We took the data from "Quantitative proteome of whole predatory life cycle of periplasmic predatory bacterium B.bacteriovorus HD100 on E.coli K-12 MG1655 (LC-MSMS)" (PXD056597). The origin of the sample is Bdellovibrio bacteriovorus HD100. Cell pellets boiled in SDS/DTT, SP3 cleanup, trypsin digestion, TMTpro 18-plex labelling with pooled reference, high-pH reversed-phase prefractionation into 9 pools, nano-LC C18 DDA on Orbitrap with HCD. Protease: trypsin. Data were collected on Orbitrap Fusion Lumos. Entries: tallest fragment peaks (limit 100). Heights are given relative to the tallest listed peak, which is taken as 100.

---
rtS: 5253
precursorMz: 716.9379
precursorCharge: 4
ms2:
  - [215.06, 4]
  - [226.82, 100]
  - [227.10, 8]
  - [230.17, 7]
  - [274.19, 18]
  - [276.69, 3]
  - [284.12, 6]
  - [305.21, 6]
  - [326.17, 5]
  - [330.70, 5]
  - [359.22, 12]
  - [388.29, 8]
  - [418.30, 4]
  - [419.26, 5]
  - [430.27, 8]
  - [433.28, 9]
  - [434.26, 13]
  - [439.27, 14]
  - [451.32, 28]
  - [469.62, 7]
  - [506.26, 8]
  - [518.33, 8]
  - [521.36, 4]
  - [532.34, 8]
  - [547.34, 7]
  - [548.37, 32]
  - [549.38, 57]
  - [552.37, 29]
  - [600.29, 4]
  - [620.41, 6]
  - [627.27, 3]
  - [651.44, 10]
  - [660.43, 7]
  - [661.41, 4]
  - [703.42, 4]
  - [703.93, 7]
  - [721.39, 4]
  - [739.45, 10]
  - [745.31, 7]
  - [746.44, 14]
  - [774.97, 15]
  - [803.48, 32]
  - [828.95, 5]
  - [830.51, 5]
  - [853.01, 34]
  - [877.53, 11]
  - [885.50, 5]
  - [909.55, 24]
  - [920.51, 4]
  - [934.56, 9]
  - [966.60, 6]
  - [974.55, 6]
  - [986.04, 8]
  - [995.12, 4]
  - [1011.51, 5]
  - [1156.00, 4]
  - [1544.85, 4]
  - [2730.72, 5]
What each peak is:
- y2^2, 276.69
- int(GPE), 284.12
- intact tag, 305.21
- int(PEV), 326.17
- b1, 419.26
- y5-H2O^2, 430.27
- y5^2, 439.27
- y1, 451.32
- b2, 518.33
- y2, 552.37
- y3, 651.44
- b7^2, 703.93
- b8^2, 739.45
- b4, 746.44
- b9^2, 774.97
- b10^2, 803.48
- b11^2, 853.01
- y5, 877.53
- b12^2, 909.55
- y6, 934.56
- b6, 974.55
Peptide candidates:
  (+304.21)-NVLDLDK(+304.21)AAGVLLGPEVTK(+304.21) | 99%
Chemical formula: C111[13C]21H225N25[15N]6O37
Share of listed intensity explained: 41%
Backbone bonds with an ion: 15 of 18
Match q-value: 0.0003
Protein: Probable zinc proteinase (pepR, Q6MMS1)
Observed mass: 2863.722 Da
Residues whose order the peaks leave open: L3-D4, L5-D6, P15-E16